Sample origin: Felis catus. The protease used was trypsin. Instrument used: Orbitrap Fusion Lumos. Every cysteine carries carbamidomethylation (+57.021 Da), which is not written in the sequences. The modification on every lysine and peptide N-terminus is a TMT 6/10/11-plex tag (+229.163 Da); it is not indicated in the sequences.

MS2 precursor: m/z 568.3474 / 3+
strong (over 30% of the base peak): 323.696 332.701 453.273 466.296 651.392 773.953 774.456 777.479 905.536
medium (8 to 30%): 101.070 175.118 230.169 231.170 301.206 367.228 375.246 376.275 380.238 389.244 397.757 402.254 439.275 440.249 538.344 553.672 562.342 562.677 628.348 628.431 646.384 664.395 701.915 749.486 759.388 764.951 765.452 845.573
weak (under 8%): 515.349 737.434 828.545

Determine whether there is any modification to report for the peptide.
No, none to report.

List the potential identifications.
ATPEMVSLLKR
Certainty: 0.99

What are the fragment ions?
y1 (175.118), tag ion (230.169), b1 (301.206), b2 (402.254), y2-NH3 (515.349), y7^2 (538.344), prec-H2O^3 (562.342), prec-H2O^3 isotope (562.677), b4 (628.348), y3-NH3 (628.431), y9^2 (651.392), y10^2 (701.915), b5 (759.388), y5-NH3 (828.545), y5 (845.573)

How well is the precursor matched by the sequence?
theoretical_mz=568.3478; error=-0.8 ppm.